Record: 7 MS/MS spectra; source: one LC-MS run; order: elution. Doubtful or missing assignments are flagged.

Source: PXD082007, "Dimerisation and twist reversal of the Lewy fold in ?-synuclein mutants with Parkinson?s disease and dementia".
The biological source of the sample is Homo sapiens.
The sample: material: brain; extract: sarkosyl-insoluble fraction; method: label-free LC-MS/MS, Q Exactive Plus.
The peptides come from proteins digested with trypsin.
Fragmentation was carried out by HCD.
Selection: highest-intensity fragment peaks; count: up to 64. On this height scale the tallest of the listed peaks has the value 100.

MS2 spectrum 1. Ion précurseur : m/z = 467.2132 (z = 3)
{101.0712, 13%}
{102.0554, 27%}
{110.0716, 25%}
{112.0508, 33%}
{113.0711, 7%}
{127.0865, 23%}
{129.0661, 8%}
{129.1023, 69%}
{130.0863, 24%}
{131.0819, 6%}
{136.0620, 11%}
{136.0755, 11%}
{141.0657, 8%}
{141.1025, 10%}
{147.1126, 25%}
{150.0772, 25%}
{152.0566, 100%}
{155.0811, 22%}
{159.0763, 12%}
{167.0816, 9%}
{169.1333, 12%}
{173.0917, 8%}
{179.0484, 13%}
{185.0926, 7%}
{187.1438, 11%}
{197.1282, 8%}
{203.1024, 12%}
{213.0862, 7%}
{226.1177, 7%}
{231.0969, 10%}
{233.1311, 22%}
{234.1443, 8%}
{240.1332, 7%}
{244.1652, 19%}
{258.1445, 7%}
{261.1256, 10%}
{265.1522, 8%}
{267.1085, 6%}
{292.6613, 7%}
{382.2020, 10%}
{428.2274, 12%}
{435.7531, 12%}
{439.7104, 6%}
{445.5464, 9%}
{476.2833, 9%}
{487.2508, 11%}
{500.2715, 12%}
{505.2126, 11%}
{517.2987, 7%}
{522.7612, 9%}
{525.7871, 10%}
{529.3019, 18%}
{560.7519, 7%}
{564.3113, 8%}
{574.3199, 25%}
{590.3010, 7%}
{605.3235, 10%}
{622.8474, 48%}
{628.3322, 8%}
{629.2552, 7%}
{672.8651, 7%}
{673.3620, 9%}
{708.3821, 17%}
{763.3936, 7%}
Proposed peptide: M[Oxidation]IEMDGTENKSK with an M+1 precursor, probability 0.80; alternatively MIEM[Oxidation]DGTENKSK with an M+1 precursor, probability 0.10
Localization is not certain.
Identified fragments (top candidate):
{101.0712, 13%} none
{102.0554, 27%} imm. E
{110.0716, 25%} none
{112.0508, 33%} none
{113.0711, 7%} none
{127.0865, 23%} none
{129.0661, 8%} none
{129.1023, 69%} y1-H2O
{130.0863, 24%} y1-NH3
{131.0819, 6%} none
{136.0620, 11%} none
{136.0755, 11%} none
{141.0657, 8%} none
{141.1025, 10%} none
{147.1126, 25%} y1
{150.0772, 25%} none
{152.0566, 100%} none
{155.0811, 22%} none
{159.0763, 12%} none
{167.0816, 9%} none
{169.1333, 12%} none
{173.0917, 8%} none
{179.0484, 13%} none
{185.0926, 7%} none
{187.1438, 11%} none
{197.1282, 8%} b2-CH4SO
{203.1024, 12%} none
{213.0862, 7%} none
{226.1177, 7%} none
{231.0969, 10%} none
{233.1311, 22%} a2
{234.1443, 8%} y2
{240.1332, 7%} none
{244.1652, 19%} none
{258.1445, 7%} none
{261.1256, 10%} b2
{265.1522, 8%} none
{267.1085, 6%} none
{292.6613, 7%} none
{382.2020, 10%} y7++
{428.2274, 12%} none
{435.7531, 12%} none
{439.7104, 6%} y8++
{445.5464, 9%} precursor-CH4SO+++
{476.2833, 9%} y4
{487.2508, 11%} none
{500.2715, 12%} none
{505.2126, 11%} none
{517.2987, 7%} none
{522.7612, 9%} none
{525.7871, 10%} none
{529.3019, 18%} none
{560.7519, 7%} y10-H2O++
{564.3113, 8%} none
{574.3199, 25%} none
{590.3010, 7%} none
{605.3235, 10%} y5
{622.8474, 48%} none
{628.3322, 8%} none
{629.2552, 7%} b6-CH4SO
{672.8651, 7%} none
{673.3620, 9%} none
{708.3821, 17%} none
{763.3936, 7%} y7

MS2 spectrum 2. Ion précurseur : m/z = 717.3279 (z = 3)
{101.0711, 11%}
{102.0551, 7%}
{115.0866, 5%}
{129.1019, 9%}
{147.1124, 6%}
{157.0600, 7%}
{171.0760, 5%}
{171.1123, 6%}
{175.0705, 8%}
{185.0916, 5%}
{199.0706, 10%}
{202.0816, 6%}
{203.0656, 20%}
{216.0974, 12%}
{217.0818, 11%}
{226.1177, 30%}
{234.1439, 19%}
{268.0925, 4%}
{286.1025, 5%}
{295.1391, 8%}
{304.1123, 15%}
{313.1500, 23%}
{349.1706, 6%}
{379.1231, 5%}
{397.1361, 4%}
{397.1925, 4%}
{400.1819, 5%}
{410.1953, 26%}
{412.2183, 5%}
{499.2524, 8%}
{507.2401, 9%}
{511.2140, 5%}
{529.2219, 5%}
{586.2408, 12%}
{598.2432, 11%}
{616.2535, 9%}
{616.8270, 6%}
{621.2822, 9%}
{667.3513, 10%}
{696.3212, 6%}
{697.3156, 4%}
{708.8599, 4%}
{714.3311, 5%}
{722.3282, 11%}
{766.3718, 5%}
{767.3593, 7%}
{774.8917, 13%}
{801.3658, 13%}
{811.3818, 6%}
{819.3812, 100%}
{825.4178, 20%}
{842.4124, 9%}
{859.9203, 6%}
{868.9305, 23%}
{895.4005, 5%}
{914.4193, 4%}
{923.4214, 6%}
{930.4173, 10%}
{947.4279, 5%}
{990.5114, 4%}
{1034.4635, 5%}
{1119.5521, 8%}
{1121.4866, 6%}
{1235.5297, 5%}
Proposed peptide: SDTPQSPSLNSSQPTNSADSK with an M+2 precursor, probability 0.90; alternatively SDTPQSPSLN[Deamidated]SSQPTNSADSK with an M+1 precursor, probability 0.05
Deamidation and a 13C precursor both add about 1 Da.
Identified fragments (top candidate):
{101.0711, 11%} imm. Q
{102.0551, 7%} none
{115.0866, 5%} none
{129.1019, 9%} y1-H2O
{147.1124, 6%} y1
{157.0600, 7%} none
{171.0760, 5%} none
{171.1123, 6%} none
{175.0705, 8%} a2
{185.0916, 5%} int SP
{199.0706, 10%} int DT-H2O
{202.0816, 6%} int NS
{203.0656, 20%} b2
{216.0974, 12%} int QS
{217.0818, 11%} int DT
{226.1177, 30%} int PQ
{234.1439, 19%} y2
{268.0925, 4%} none
{286.1025, 5%} b3-H2O
{295.1391, 8%} int PQS-H2O
{304.1123, 15%} b3
{313.1500, 23%} int PQS
{349.1706, 6%} y3
{379.1231, 5%} none
{397.1361, 4%} none
{397.1925, 4%} none
{400.1819, 5%} int QSPS
{410.1953, 26%} y8++
{412.2183, 5%} int PSLN
{499.2524, 8%} int PSLNS
{507.2401, 9%} y5
{511.2140, 5%} b5-H2O
{529.2219, 5%} b5
{586.2408, 12%} int PTNSAD
{598.2432, 11%} b6-H2O
{616.2535, 9%} b6
{616.8270, 6%} none
{621.2822, 9%} y6
{667.3513, 10%} none
{696.3212, 6%} none
{697.3156, 4%} none
{708.8599, 4%} none
{714.3311, 5%} none
{722.3282, 11%} y7
{766.3718, 5%} none
{767.3593, 7%} none
{774.8917, 13%} none
{801.3658, 13%} y8-H2O
{811.3818, 6%} none
{819.3812, 100%} y8
{825.4178, 20%} none
{842.4124, 9%} none
{859.9203, 6%} none
{868.9305, 23%} none
{895.4005, 5%} none
{914.4193, 4%} y18-NH3++
{923.4214, 6%} none
{930.4173, 10%} y9-NH3
{947.4279, 5%} y9
{990.5114, 4%} none
{1034.4635, 5%} y10
{1119.5521, 8%} none
{1121.4866, 6%} none
{1235.5297, 5%} none

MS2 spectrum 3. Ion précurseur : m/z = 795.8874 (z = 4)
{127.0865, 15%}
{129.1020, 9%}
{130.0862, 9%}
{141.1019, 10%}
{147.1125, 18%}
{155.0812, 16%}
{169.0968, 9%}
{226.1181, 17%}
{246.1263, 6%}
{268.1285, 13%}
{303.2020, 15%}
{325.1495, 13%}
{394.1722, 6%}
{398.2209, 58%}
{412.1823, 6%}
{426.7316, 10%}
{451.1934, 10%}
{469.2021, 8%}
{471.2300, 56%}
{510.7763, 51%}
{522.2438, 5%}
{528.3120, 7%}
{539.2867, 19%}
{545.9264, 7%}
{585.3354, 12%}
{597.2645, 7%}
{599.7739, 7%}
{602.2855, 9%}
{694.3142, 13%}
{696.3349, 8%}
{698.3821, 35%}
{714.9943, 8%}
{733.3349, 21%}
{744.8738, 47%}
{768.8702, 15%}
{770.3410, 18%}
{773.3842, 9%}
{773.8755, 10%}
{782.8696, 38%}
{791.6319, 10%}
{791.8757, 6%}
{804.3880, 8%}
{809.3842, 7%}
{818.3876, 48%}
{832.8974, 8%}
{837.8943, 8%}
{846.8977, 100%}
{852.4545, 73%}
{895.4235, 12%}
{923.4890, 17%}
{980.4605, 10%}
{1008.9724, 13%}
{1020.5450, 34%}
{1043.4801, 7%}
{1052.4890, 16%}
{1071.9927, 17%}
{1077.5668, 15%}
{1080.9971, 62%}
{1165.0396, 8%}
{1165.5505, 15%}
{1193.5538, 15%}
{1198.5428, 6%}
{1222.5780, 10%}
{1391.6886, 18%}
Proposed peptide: GERGAP[Oxidation]GEKGEGGPP[Oxidation]GVAGPP[Oxidation]GGSGPAGPP[Oxidation]GPQGVK, probability 0.65; alternatively another sequence or form, probability 0.35
Identified fragments:
{127.0865, 15%} int GP-CO
{129.1020, 9%} y1-H2O
{130.0862, 9%} y1-NH3
{141.1019, 10%} int PA-CO
{147.1125, 18%} y1
{155.0812, 16%} int GP
{169.0968, 9%} int PA
{226.1181, 17%} int PQ
{246.1263, 6%} none
{268.1285, 13%} int GPP[Oxidation]
{303.2020, 15%} y3
{325.1495, 13%} int GGPP[Oxidation]
{394.1722, 6%} none
{398.2209, 58%} y8++
{412.1823, 6%} int PP[Oxidation]GGS
{426.7316, 10%} y9++
{451.1934, 10%} none
{469.2021, 8%} int PP[Oxidation]GGSG
{471.2300, 56%} b5
{510.7763, 51%} y11++
{522.2438, 5%} b17+++
{528.3120, 7%} y5
{539.2867, 19%} y12++
{545.9264, 7%} b18+++
{585.3354, 12%} y6
{597.2645, 7%} none
{599.7739, 7%} b13++
{602.2855, 9%} none
{694.3142, 13%} none
{696.3349, 8%} none
{698.3821, 35%} y7
{714.9943, 8%} none
{733.3349, 21%} b16++
{744.8738, 47%} y17++
{768.8702, 15%} none
{770.3410, 18%} b8
{773.3842, 9%} y18++
{773.8755, 10%} none
{782.8696, 38%} b17++
{791.6319, 10%} precursor-NH3++++
{791.8757, 6%} precursor-NH3++++ isotope
{804.3880, 8%} none
{809.3842, 7%} b18-H2O++
{818.3876, 48%} b18++
{832.8974, 8%} none
{837.8943, 8%} b19-H2O++
{846.8977, 100%} b19++
{852.4545, 73%} y9
{895.4235, 12%} b20++
{923.4890, 17%} y10
{980.4605, 10%} b22++
{1008.9724, 13%} b23++
{1020.5450, 34%} y11
{1043.4801, 7%} b24-H2O++
{1052.4890, 16%} b24++
{1071.9927, 17%} b25-H2O++
{1077.5668, 15%} y12
{1080.9971, 62%} b25++
{1165.0396, 8%} b27++
{1165.5505, 15%} b27++ isotope
{1193.5538, 15%} b28++
{1198.5428, 6%} b13
{1222.5780, 10%} none
{1391.6886, 18%} y16

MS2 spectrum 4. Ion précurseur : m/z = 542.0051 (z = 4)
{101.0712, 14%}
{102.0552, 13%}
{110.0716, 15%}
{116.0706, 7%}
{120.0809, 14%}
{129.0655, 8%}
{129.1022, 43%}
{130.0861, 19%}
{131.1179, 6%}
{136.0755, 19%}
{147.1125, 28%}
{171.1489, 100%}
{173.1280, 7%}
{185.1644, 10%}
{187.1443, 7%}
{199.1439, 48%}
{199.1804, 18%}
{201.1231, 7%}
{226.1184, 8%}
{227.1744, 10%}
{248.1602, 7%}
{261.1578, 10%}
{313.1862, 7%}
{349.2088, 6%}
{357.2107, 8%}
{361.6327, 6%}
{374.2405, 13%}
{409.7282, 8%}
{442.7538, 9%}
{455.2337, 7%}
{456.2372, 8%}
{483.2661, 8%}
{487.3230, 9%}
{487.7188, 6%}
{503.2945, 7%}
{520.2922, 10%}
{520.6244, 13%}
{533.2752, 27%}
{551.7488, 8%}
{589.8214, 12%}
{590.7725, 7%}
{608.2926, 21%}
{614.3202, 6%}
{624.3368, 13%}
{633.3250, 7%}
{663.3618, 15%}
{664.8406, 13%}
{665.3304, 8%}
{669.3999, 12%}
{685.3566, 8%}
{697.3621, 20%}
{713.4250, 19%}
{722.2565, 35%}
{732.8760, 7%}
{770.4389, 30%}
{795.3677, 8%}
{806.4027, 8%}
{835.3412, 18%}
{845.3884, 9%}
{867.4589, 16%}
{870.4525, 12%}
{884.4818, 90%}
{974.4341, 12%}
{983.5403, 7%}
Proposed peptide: M[Oxidation]REC[Carbamidomethyl]ELLLQEC[Carbamidomethyl]AHQTTK with an M+2 precursor, probability 0.99
Identified fragments:
{101.0712, 14%} imm. Q
{102.0552, 13%} imm. E
{110.0716, 15%} imm. H
{116.0706, 7%} y2-NH3++
{120.0809, 14%} none
{129.0655, 8%} none
{129.1022, 43%} y1-H2O
{130.0861, 19%} y1-NH3
{131.1179, 6%} none
{136.0755, 19%} none
{147.1125, 28%} y1
{171.1489, 100%} none
{173.1280, 7%} none
{185.1644, 10%} none
{187.1443, 7%} none
{199.1439, 48%} none
{199.1804, 18%} none
{201.1231, 7%} none
{226.1184, 8%} none
{227.1744, 10%} none
{248.1602, 7%} y2
{261.1578, 10%} none
{313.1862, 7%} none
{349.2088, 6%} y3
{357.2107, 8%} none
{361.6327, 6%} b5++
{374.2405, 13%} none
{409.7282, 8%} none
{442.7538, 9%} none
{455.2337, 7%} none
{456.2372, 8%} none
{483.2661, 8%} none
{487.3230, 9%} none
{487.7188, 6%} y8++
{503.2945, 7%} none
{520.2922, 10%} none
{520.6244, 13%} none
{533.2752, 27%} none
{551.7488, 8%} y9++
{589.8214, 12%} none
{590.7725, 7%} none
{608.2926, 21%} y10++
{614.3202, 6%} y5
{624.3368, 13%} none
{633.3250, 7%} none
{663.3618, 15%} none
{664.8406, 13%} y11++
{665.3304, 8%} none
{669.3999, 12%} none
{685.3566, 8%} y6
{697.3621, 20%} none
{713.4250, 19%} none
{722.2565, 35%} b5
{732.8760, 7%} none
{770.4389, 30%} none
{795.3677, 8%} none
{806.4027, 8%} none
{835.3412, 18%} b6
{845.3884, 9%} y7
{867.4589, 16%} none
{870.4525, 12%} none
{884.4818, 90%} none
{974.4341, 12%} y8
{983.5403, 7%} none

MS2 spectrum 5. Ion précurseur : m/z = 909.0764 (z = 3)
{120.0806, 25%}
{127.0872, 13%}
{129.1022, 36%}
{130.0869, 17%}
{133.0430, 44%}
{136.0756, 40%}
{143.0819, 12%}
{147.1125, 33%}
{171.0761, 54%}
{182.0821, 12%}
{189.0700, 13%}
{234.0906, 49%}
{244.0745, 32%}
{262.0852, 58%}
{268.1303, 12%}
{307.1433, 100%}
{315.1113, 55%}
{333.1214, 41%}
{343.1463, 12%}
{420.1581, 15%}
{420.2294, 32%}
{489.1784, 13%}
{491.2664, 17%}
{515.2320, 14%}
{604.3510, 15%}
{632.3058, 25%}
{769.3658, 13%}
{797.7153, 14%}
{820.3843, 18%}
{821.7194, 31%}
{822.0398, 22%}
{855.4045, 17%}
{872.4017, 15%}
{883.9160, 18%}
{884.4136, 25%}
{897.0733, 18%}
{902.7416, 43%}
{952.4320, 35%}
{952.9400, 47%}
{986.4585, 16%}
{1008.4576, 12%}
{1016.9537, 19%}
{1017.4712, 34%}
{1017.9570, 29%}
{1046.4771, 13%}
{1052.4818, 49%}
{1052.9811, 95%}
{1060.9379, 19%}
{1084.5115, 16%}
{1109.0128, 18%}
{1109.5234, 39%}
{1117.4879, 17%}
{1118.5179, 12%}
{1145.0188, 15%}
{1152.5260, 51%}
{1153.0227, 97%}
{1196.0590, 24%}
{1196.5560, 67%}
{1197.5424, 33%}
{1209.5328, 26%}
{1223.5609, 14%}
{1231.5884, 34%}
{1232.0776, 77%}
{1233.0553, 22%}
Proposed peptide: C[Carbamidomethyl]TASSLAEHQAN[Deamidated]LRMC[Carbamidomethyl]C[Carbamidomethyl]ELALC[Carbamidomethyl]K with an M+1 precursor, probability 0.65; alternatively C[Carbamidomethyl]TASSLAEHQ[Deamidated]ANLRMC[Carbamidomethyl]C[Carbamidomethyl]ELALC[Carbamidomethyl]K with an M+1 precursor, probability 0.20; alternatively another sequence or form, probability 0.15
Identified fragments (top candidate):
{120.0806, 25%} none
{127.0872, 13%} none
{129.1022, 36%} y1-H2O
{130.0869, 17%} y1-NH3
{133.0430, 44%} a1
{136.0756, 40%} none
{143.0819, 12%} none
{147.1125, 33%} y1
{171.0761, 54%} none
{182.0821, 12%} none
{189.0700, 13%} none
{234.0906, 49%} a2
{244.0745, 32%} b2-H2O
{262.0852, 58%} b2
{268.1303, 12%} none
{307.1433, 100%} y2
{315.1113, 55%} b3-H2O
{333.1214, 41%} b3
{343.1463, 12%} none
{420.1581, 15%} b4
{420.2294, 32%} y3
{489.1784, 13%} b5-H2O
{491.2664, 17%} y4
{515.2320, 14%} none
{604.3510, 15%} y5
{632.3058, 25%} none
{769.3658, 13%} none
{797.7153, 14%} none
{820.3843, 18%} y13++
{821.7194, 31%} y21+++
{822.0398, 22%} none
{855.4045, 17%} y22+++
{872.4017, 15%} none
{883.9160, 18%} none
{884.4136, 25%} y14++
{897.0733, 18%} none
{902.7416, 43%} precursor-H2O+++
{952.4320, 35%} none
{952.9400, 47%} y15++
{986.4585, 16%} none
{1008.4576, 12%} y16-H2O++
{1016.9537, 19%} none
{1017.4712, 34%} y16++
{1017.9570, 29%} none
{1046.4771, 13%} none
{1052.4818, 49%} none
{1052.9811, 95%} y17++
{1060.9379, 19%} b18++
{1084.5115, 16%} none
{1109.0128, 18%} none
{1109.5234, 39%} y18++
{1117.4879, 17%} b19++
{1118.5179, 12%} none
{1145.0188, 15%} none
{1152.5260, 51%} none
{1153.0227, 97%} y19++
{1196.0590, 24%} none
{1196.5560, 67%} y20++
{1197.5424, 33%} none
{1209.5328, 26%} b21++
{1223.5609, 14%} y21-NH3++
{1231.5884, 34%} none
{1232.0776, 77%} y21++
{1233.0553, 22%} none

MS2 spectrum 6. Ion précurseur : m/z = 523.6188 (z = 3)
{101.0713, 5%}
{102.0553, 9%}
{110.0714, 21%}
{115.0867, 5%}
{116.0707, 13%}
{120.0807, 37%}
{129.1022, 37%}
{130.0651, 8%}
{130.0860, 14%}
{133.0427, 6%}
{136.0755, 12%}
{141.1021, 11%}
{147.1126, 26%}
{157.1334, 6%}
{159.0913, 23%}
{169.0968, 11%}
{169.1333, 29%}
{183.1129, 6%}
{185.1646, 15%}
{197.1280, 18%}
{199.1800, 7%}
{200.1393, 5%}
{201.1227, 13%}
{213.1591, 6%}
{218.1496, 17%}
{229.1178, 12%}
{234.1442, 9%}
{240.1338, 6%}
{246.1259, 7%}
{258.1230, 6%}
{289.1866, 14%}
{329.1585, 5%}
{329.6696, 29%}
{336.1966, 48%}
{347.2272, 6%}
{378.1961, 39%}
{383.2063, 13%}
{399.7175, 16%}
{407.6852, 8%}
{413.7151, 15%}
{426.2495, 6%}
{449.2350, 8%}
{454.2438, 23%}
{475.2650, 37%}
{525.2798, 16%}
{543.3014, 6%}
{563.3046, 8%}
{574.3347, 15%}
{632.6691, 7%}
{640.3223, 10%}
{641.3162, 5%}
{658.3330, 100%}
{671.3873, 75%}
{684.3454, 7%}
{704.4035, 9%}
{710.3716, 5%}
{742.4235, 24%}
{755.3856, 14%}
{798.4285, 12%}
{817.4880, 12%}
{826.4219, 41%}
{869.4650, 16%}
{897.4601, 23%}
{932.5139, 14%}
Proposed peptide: C[Carbamidomethyl]LRLDPAAPVWAAK with an M+1 precursor, probability 0.99
Identified fragments:
{101.0713, 5%} none
{102.0553, 9%} none
{110.0714, 21%} none
{115.0867, 5%} none
{116.0707, 13%} none
{120.0807, 37%} none
{129.1022, 37%} y1-H2O
{130.0651, 8%} none
{130.0860, 14%} y1-NH3
{133.0427, 6%} a1
{136.0755, 12%} none
{141.1021, 11%} int PA-CO
{147.1126, 26%} y1
{157.1334, 6%} none
{159.0913, 23%} imm. W
{169.0968, 11%} int PA
{169.1333, 29%} int PV-CO
{183.1129, 6%} none
{185.1646, 15%} none
{197.1280, 18%} int PV
{199.1800, 7%} none
{200.1393, 5%} y2-H2O
{201.1227, 13%} y2-NH3
{213.1591, 6%} none
{218.1496, 17%} y2
{229.1178, 12%} int LD
{234.1442, 9%} none
{240.1338, 6%} int PAA
{246.1259, 7%} a2
{258.1230, 6%} int WA
{289.1866, 14%} y3
{329.1585, 5%} int WAA
{329.6696, 29%} b5++
{336.1966, 48%} y6++
{347.2272, 6%} none
{378.1961, 39%} b6++
{383.2063, 13%} int PVW
{399.7175, 16%} none
{407.6852, 8%} none
{413.7151, 15%} b7++
{426.2495, 6%} none
{449.2350, 8%} b8++
{454.2438, 23%} int APVW
{475.2650, 37%} y4
{525.2798, 16%} int PVWAA
{543.3014, 6%} b4
{563.3046, 8%} none
{574.3347, 15%} y5
{632.6691, 7%} none
{640.3223, 10%} none
{641.3162, 5%} none
{658.3330, 100%} b5
{671.3873, 75%} y6
{684.3454, 7%} none
{704.4035, 9%} y13++
{710.3716, 5%} none
{742.4235, 24%} y7
{755.3856, 14%} b6
{798.4285, 12%} a7
{817.4880, 12%} none
{826.4219, 41%} b7
{869.4650, 16%} a8
{897.4601, 23%} b8
{932.5139, 14%} none

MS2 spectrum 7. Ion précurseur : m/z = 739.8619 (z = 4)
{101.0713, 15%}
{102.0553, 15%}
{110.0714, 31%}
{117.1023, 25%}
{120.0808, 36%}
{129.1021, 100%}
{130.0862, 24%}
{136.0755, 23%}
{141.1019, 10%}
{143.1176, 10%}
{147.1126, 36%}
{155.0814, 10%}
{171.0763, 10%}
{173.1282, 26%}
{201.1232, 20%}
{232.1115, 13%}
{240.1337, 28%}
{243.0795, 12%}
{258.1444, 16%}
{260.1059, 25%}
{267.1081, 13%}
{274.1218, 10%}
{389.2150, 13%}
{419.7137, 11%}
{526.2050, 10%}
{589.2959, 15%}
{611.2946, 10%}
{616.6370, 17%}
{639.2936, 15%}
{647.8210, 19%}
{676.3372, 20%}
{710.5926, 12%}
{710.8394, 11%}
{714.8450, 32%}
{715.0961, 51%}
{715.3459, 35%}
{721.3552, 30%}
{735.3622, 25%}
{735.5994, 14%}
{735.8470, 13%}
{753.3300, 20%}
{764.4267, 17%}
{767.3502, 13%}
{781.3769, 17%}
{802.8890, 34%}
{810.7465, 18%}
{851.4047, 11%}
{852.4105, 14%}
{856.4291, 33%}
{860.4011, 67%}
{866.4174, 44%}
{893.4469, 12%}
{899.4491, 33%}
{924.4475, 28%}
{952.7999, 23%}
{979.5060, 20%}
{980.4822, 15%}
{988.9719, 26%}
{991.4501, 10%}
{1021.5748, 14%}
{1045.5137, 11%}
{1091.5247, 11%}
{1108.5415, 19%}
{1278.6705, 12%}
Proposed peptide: VC[Carbamidomethyl]EHLNLLEKDYFGLTYRDAENQK with an M+1 precursor, probability 0.99
Identified fragments:
{101.0713, 15%} imm. Q
{102.0553, 15%} imm. E
{110.0714, 31%} imm. H
{117.1023, 25%} none
{120.0808, 36%} imm. F
{129.1021, 100%} y1-H2O
{130.0862, 24%} y1-NH3
{136.0755, 23%} imm. Y
{141.1019, 10%} none
{143.1176, 10%} none
{147.1126, 36%} y1
{155.0814, 10%} none
{171.0763, 10%} none
{173.1282, 26%} none
{201.1232, 20%} none
{232.1115, 13%} a2
{240.1337, 28%} none
{243.0795, 12%} none
{258.1444, 16%} y2-NH3
{260.1059, 25%} b2
{267.1081, 13%} int EH
{274.1218, 10%} none
{389.2150, 13%} y3
{419.7137, 11%} none
{526.2050, 10%} b4
{589.2959, 15%} y5
{611.2946, 10%} a5
{616.6370, 17%} y15+++
{639.2936, 15%} b5
{647.8210, 19%} y11++
{676.3372, 20%} b11++
{710.5926, 12%} none
{710.8394, 11%} none
{714.8450, 32%} y23++++
{715.0961, 51%} y23++++ isotope
{715.3459, 35%} y23++++ 2nd isotope
{721.3552, 30%} y12++
{735.3622, 25%} precursor-NH3++++
{735.5994, 14%} none
{735.8470, 13%} none
{753.3300, 20%} b6
{764.4267, 17%} none
{767.3502, 13%} none
{781.3769, 17%} none
{802.8890, 34%} y13++
{810.7465, 18%} y20+++
{851.4047, 11%} b14-NH3++
{852.4105, 14%} none
{856.4291, 33%} none
{860.4011, 67%} y14++
{866.4174, 44%} b7
{893.4469, 12%} none
{899.4491, 33%} y22+++
{924.4475, 28%} y15++
{952.7999, 23%} y23+++
{979.5060, 20%} b8
{980.4822, 15%} none
{988.9719, 26%} y16++
{991.4501, 10%} none
{1021.5748, 14%} none
{1045.5137, 11%} y17++
{1091.5247, 11%} b9-NH3
{1108.5415, 19%} b9
{1278.6705, 12%} none